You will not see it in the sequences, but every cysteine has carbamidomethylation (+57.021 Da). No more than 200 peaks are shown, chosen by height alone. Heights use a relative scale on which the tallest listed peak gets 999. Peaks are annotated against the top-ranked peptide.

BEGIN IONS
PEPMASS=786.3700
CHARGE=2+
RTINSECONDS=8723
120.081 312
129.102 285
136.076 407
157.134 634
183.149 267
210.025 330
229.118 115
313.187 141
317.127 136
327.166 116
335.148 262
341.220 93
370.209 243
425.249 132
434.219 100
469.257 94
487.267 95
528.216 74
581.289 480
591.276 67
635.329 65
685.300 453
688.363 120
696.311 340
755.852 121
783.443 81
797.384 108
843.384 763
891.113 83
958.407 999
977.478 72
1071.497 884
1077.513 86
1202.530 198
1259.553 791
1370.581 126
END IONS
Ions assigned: 335.148 = y2+ +CR | 434.219 = y3+ +V | 581.289 = y4+ +F | 696.311 = y5+ +D | 843.384 = y6+ +F | 958.407 = y7+ +D | 1071.497 = y8+ +L | 1202.530 = y9+ +M | 1259.553 = y10+ +G | 313.187 = b3+ +AIQ | 370.209 = b4+ +G | 1370.581 = y11-NH3+ | 685.300 = y11-H2O++ | 157.134 = a2+ | 229.118 = int LD | 317.127 = int QGM | 120.081 = imm. F
Match: AIQGMLDFDFVCR, high
Mods: only the fixed ones
Calculated monoisotopic mass: 1570.7272 Da
Protein: ATP-citrate synthase (acly-2, P90731)
Location: 504-516

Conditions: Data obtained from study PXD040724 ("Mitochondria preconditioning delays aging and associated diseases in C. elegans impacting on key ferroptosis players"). This one is from Caenorhabditis elegans. About 4000 worms per sample lysed with a TissueLyser II, in-solution tryptic digestion, micro-SPE clean-up, LC-MS/MS on a Q Exactive. Conditions of this sample: material: whole worms; extract: tryptic digest of worm lysate. Digestion protease: trypsin. The instrument used was Q Exactive.